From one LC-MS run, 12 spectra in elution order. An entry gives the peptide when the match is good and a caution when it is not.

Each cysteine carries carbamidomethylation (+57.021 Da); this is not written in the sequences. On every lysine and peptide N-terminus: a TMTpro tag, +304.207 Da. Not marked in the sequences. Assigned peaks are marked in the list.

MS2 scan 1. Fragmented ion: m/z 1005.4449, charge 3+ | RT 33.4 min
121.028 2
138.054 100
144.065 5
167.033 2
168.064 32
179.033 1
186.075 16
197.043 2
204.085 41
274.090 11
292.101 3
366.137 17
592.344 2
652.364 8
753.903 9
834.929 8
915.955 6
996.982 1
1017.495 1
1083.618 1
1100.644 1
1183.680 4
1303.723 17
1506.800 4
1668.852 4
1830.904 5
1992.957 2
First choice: unidentified

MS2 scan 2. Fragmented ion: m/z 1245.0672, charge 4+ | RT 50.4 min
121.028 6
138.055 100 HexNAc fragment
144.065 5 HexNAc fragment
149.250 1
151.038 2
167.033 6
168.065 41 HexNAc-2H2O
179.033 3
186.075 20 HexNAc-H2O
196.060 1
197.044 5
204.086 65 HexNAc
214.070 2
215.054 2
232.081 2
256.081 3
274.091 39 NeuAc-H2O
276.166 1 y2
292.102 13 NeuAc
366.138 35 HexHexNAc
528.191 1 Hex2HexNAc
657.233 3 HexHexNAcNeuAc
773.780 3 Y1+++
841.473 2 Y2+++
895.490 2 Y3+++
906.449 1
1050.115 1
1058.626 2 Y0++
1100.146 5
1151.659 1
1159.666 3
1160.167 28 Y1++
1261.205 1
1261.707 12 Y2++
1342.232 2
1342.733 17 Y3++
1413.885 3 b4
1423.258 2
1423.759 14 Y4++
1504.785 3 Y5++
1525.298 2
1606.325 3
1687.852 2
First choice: KKEDALN[Glycan:HexNAc5Hex6NeuAc3]ETR, fairly high, 90%
Formula: C182[13C]21H337N27[15N]6O107 | Calculated monoisotopic mass: 4976.2470 Da

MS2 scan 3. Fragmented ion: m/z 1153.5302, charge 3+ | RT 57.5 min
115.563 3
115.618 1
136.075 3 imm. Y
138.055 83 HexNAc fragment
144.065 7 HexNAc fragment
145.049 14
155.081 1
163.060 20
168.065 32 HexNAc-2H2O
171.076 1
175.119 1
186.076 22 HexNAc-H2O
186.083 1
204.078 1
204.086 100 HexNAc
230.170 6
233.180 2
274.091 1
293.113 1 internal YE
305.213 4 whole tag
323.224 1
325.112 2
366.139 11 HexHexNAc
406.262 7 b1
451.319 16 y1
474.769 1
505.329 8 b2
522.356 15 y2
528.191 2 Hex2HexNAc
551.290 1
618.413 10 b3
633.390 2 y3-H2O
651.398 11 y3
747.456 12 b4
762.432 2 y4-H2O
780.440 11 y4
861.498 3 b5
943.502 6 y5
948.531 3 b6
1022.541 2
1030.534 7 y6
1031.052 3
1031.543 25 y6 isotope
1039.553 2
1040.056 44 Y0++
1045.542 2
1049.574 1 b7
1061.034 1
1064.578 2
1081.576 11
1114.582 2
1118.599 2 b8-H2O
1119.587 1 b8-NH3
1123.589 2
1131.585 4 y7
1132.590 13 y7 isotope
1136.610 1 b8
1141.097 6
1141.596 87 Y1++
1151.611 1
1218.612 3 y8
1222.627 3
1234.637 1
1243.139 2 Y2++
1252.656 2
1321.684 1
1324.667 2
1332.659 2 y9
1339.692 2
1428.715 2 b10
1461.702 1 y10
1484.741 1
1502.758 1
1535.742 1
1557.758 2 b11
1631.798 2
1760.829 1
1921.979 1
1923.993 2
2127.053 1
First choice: TVLEN[Glycan:HexNAc2Hex6]STSYEEAK picked at isotope +1, fairly high, 90%
Formula: C130[13C]14H235N19[15N]4O72 | Calculated monoisotopic mass: 3456.5786 Da

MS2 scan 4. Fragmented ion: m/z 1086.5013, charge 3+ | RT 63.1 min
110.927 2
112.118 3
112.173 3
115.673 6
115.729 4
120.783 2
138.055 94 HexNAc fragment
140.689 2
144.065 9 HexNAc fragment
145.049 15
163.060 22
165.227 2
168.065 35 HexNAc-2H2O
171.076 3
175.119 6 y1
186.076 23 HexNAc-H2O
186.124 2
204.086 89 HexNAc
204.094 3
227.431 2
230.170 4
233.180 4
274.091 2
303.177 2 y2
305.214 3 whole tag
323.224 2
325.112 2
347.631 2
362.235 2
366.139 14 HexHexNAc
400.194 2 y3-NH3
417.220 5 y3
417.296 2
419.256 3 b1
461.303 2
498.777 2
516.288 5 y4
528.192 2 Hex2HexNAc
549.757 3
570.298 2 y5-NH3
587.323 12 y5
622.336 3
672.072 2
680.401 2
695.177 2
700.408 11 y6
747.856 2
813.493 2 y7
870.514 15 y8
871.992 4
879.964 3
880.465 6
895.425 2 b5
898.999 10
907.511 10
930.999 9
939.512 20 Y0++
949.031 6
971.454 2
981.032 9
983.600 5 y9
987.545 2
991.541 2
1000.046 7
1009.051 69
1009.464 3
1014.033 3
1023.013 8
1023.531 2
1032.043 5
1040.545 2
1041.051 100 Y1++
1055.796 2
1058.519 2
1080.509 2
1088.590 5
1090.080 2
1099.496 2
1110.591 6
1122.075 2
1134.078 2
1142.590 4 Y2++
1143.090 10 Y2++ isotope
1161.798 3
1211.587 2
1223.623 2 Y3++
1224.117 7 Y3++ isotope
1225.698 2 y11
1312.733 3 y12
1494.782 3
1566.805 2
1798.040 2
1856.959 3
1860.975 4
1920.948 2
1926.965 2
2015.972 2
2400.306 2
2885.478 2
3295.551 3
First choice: N[Glycan:HexNAc2Hex6]M[Oxidation]SNQLGLLAVNQR picked at isotope +1, fairly high, 90%
Formula: C124[13C]7H223N25[15N]2O65S | Calculated monoisotopic mass: 3255.4871 Da

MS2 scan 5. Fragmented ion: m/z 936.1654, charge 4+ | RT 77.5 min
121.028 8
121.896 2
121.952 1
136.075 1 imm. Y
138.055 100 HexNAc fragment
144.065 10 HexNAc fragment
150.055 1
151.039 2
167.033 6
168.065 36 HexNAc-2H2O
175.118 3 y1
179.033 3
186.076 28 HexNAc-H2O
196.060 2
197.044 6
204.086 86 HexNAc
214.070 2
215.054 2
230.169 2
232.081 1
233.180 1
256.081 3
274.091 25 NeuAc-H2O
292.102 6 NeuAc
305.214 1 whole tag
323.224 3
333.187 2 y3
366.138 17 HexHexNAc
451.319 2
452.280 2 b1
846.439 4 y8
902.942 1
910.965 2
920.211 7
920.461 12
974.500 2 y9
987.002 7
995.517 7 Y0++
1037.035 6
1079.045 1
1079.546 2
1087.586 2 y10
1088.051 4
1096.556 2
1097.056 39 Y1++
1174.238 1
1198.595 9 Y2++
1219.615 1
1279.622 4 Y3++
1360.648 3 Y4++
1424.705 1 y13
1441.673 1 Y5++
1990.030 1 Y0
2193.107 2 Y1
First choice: FN[Glycan:HexNAc4Hex4NeuAc1]SSYLQGTNQITGR, fairly high, 90%
Formula: C147[13C]7H246N28[15N]2O76 | Calculated monoisotopic mass: 3740.6482 Da

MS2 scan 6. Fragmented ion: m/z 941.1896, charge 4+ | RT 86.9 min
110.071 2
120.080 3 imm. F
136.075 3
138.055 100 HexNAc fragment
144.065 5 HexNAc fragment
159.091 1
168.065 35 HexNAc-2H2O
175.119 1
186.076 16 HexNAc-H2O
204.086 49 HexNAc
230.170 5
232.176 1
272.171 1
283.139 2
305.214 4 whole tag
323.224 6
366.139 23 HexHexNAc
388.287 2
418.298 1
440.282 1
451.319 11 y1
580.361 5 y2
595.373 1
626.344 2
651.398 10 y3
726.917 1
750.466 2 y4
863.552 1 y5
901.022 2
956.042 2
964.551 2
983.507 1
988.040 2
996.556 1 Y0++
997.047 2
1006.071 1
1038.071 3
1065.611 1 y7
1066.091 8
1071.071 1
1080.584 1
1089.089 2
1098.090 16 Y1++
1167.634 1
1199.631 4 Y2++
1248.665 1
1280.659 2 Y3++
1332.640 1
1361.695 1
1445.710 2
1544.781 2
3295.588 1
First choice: NM[Oxidation]TLFSDLVAEK with an N-glycan of about 1769 Da, composition not settled, taking the precursor as the M+1 isotope peak, fairly high, 90%

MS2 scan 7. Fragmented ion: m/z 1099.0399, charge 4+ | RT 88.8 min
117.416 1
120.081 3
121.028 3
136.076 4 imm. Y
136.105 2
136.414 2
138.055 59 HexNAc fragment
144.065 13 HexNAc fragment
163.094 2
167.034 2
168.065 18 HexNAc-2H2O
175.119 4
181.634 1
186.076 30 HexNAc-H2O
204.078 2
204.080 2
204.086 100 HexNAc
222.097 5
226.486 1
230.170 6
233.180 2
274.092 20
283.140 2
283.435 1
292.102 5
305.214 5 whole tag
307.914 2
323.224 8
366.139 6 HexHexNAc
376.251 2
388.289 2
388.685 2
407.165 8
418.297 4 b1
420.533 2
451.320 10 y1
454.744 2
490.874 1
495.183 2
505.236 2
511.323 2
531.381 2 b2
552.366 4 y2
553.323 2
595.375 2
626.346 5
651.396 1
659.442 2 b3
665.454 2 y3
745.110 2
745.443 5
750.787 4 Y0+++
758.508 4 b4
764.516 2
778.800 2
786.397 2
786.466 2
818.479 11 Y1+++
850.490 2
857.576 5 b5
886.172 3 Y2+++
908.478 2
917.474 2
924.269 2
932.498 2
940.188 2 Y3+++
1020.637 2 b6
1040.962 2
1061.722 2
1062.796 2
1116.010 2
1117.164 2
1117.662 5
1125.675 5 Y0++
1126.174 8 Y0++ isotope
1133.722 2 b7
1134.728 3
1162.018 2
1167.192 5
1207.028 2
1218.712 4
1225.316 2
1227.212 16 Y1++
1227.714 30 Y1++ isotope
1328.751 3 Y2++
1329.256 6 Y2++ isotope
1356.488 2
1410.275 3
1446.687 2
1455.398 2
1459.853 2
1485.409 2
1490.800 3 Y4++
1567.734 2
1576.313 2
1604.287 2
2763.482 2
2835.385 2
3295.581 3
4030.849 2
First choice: LLQVVYLHSNNITK with an N-glycan of about 2143 Da, composition not settled, fairly high, 90%

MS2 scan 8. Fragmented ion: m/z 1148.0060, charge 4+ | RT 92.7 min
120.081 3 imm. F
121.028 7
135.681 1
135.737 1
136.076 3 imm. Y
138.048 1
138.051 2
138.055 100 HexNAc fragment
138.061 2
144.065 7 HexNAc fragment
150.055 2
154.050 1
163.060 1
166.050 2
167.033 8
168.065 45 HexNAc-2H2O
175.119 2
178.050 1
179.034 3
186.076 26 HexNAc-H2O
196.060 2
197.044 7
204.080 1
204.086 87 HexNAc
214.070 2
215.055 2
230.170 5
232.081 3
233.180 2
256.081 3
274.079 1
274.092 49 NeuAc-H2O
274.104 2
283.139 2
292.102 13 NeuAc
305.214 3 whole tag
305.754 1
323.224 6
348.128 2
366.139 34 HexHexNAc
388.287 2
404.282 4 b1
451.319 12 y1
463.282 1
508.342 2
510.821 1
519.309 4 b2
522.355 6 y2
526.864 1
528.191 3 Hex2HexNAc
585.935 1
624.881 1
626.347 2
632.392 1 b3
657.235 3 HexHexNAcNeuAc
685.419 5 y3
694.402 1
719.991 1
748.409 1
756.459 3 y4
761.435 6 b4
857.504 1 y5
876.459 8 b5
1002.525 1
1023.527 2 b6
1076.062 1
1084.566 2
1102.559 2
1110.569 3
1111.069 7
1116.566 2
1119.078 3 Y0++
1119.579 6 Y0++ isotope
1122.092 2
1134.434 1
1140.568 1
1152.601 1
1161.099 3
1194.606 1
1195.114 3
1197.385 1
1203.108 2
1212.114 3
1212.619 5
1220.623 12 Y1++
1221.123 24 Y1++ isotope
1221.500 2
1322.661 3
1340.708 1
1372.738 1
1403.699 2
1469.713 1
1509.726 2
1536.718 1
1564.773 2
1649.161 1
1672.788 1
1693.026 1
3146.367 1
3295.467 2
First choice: VDLEDFENNTAYAK with an N-glycan of about 2352 Da, composition not settled, fairly high, 90%

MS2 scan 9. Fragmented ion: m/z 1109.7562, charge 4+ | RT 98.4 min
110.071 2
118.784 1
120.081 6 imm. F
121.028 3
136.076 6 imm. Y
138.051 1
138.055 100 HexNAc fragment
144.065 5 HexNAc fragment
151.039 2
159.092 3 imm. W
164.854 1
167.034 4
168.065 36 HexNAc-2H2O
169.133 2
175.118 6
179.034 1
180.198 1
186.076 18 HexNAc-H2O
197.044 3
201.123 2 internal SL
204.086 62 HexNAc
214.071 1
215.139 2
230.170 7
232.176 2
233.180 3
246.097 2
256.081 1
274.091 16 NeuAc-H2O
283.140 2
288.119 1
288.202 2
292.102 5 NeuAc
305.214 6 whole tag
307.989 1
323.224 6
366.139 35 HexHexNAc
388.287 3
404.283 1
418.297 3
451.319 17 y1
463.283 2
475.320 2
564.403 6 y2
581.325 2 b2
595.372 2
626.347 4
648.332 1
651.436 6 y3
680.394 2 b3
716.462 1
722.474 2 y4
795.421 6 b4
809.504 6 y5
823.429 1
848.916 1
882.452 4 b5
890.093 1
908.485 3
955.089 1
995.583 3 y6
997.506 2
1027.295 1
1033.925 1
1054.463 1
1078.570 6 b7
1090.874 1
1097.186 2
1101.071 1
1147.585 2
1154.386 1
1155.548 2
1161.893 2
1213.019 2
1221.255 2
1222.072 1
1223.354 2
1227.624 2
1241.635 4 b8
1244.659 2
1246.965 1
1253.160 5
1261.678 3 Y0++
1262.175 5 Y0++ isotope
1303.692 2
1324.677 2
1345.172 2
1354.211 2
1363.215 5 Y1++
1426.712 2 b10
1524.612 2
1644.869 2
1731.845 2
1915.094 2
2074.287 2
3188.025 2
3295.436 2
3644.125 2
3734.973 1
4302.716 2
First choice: FEVDSPVYN[Glycan:HexNAc4Hex5NeuAc1]ATWSASLK, fairly high, 90%
Formula: C177[13C]14H297N27[15N]4O87 | Calculated monoisotopic mass: 4435.0120 Da

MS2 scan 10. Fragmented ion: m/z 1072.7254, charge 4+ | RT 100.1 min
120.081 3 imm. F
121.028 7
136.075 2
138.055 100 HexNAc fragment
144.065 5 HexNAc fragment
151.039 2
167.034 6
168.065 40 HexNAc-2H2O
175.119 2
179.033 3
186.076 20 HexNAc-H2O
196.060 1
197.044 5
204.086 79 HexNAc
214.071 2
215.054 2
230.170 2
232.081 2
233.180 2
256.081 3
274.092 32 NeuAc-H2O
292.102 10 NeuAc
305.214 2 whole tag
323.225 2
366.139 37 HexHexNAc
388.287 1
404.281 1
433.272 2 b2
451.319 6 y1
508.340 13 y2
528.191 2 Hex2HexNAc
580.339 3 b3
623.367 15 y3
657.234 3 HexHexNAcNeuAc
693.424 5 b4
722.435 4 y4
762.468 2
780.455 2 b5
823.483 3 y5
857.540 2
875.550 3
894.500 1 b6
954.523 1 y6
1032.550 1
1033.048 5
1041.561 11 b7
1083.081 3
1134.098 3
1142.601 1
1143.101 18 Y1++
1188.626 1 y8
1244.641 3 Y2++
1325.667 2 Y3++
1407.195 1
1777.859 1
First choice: GAFISN[Glycan:HexNAc4Hex5NeuAc2]FSMTVDGK picked at isotope +1, fairly high, 90%
Formula: C165[13C]14H286N24[15N]4O88S | Calculated monoisotopic mass: 4285.8837 Da

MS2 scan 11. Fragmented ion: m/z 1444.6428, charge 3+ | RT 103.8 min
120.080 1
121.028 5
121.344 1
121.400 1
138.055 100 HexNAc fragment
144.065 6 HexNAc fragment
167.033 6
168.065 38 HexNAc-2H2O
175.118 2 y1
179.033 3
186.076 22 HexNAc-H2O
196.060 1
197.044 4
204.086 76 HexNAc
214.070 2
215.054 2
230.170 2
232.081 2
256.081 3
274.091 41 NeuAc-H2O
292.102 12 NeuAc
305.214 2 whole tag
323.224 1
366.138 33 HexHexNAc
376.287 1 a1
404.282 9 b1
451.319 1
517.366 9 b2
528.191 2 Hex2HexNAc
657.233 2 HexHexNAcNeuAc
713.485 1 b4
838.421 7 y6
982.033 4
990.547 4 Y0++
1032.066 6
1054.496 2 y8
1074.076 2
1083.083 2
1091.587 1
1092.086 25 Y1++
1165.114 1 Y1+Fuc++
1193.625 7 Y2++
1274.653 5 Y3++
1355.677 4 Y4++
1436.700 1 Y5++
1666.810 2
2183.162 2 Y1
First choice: VLPVN[Glycan:HexNAc4Hex5Fuc1NeuAc2]VTDYCQLVR picked at isotope +1, fairly high, 90%
Formula: C172[13C]7H293N27[15N]2O90S | Calculated monoisotopic mass: 4329.9138 Da

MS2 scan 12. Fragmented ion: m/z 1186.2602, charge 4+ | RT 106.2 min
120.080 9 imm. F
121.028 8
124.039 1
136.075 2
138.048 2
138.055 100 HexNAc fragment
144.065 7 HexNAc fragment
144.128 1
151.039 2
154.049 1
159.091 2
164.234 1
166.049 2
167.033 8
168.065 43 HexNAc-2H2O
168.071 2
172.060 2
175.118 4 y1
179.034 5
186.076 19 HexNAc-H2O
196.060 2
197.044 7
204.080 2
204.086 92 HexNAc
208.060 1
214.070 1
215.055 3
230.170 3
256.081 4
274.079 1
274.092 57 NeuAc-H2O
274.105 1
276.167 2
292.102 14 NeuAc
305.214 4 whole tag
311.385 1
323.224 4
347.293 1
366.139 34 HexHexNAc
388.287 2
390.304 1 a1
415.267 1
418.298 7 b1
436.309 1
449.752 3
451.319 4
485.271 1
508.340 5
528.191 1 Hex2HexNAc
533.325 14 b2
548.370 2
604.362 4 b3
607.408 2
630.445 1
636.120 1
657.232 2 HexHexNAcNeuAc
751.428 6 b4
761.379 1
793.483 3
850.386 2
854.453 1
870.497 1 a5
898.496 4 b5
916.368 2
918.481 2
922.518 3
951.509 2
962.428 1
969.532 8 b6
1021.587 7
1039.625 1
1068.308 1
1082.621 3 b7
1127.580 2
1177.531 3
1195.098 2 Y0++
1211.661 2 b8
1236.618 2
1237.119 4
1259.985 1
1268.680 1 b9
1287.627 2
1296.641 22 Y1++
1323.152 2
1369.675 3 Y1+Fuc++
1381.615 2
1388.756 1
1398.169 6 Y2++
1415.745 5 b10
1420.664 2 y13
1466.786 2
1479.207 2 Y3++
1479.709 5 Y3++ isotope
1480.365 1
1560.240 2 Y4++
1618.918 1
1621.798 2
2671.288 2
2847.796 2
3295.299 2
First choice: LDAFFALEGFPTEPN[Glycan:HexNAc4Hex5Fuc1NeuAc2]SSSR picked at isotope +2, fairly high, 90%
Formula: C192[13C]7H308N30[15N]2O99 | Calculated monoisotopic mass: 4739.0226 Da

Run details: Sample species: Homo sapiens. enzyme=trypsin. Fragmentation was carried out by HCD, with Orbitrap Exploris 480 as the instrument.